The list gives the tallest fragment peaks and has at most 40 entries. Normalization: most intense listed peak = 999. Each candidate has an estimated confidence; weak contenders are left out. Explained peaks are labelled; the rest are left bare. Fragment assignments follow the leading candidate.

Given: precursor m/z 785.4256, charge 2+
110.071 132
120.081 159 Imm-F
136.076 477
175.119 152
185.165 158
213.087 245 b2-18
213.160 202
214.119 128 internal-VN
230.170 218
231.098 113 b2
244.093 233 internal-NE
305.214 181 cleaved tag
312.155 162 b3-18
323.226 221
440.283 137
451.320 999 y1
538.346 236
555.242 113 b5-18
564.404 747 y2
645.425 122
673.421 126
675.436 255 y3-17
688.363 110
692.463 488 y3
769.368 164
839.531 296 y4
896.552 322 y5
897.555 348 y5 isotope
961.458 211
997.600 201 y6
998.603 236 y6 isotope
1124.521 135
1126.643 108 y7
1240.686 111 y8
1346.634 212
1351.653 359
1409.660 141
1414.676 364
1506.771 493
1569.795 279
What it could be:
- ETVNETGFQLK[TMTpro] [confident, 99%]
Modified residues: a TMTpro tag on K11
Cleavages seen: 9 of 10
Stretches of unproven order: E1-T2

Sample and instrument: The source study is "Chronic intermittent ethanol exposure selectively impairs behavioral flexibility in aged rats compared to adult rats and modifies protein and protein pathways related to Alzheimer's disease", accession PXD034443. The specimen is from Rattus norvegicus. Conditions of this sample: material: hippocampus; time: young adult (8 weeks old at start); tmt mix: ethanol gavage and water gavage rats; fraction: 16. The protease here was trypsin. The mass spectrometer used for acquisition was Q Exactive HF.